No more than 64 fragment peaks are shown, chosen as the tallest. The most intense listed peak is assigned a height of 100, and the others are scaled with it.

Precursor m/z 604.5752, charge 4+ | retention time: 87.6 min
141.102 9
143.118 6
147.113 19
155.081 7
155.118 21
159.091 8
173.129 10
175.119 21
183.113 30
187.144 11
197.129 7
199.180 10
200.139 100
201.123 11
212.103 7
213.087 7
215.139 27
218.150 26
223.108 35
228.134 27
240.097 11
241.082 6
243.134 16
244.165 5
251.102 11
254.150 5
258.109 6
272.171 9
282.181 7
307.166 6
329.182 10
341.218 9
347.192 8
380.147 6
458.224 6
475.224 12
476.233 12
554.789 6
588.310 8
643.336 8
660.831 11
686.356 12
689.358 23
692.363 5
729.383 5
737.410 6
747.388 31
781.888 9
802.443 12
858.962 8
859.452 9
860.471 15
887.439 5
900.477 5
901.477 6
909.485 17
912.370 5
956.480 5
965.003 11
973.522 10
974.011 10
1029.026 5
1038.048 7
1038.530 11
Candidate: NLIEQTNEERKSLLGTLEEAK
Posterior probability: 99%
Other possibilities: none close
PTMs: none
Formula: C102H175N29O38
Calculated mass: 2414.2653 Da
Precursor mass error: +2.7 ppm
Intensity explained: 52%
Bond coverage: 12 of 20
Source protein: Clusterin (CLU, Q29482)
Location: 57-77
Species: Equus caballus
Precursor neutral mass: 2414.272 Da
Stretches of unproven order: N1-L2, N7-E8, E9-L13, G15-L17
Interpreted peaks:
141.102 9 unassigned
143.118 6 unassigned
147.113 19 y1
155.081 7 unassigned
155.118 21 unassigned
159.091 8 unassigned
173.129 10 unassigned
175.119 21 unassigned
183.113 30 unassigned
187.144 11 internal TL-CO
197.129 7 internal TL-H2O
199.180 10 unassigned
200.139 100 a2
201.123 11 y2-NH3
212.103 7 unassigned
213.087 7 unassigned
215.139 27 internal TL
218.150 26 y2
223.108 35 unassigned
228.134 27 b2
240.097 11 internal EQ-H2O
241.082 6 unassigned
243.134 16 internal IE
244.165 5 unassigned
251.102 11 unassigned
254.150 5 unassigned
258.109 6 internal EQ
272.171 9 unassigned
282.181 7 unassigned
307.166 6 unassigned
329.182 10 y3-H2O
341.218 9 b3
347.192 8 y3
380.147 6 unassigned
458.224 6 y4-H2O
475.224 12 unassigned
476.233 12 y4
554.789 6 unassigned
588.310 8 unassigned
643.336 8 unassigned
660.831 11 unassigned
686.356 12 unassigned
689.358 23 unassigned
692.363 5 y18+++
729.383 5 y7-H2O
737.410 6 y13++
747.388 31 y7
781.888 9 unassigned
802.443 12 unassigned
858.962 8 y15++
859.452 9 unassigned
860.471 15 y8
887.439 5 unassigned
900.477 5 y16-H2O++
901.477 6 unassigned
909.485 17 y16++
912.370 5 unassigned
956.480 5 unassigned
965.003 11 y17-NH3++
973.522 10 y17++
974.011 10 unassigned
1029.026 5 y18-H2O++
1038.048 7 unassigned
1038.530 11 unassigned

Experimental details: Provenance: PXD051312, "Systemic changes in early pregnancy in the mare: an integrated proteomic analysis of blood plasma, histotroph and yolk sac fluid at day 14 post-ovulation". The sample was obtained from Equus caballus. Proteolysis was carried out with trypsin. Spectra were acquired by HCD fragmentation.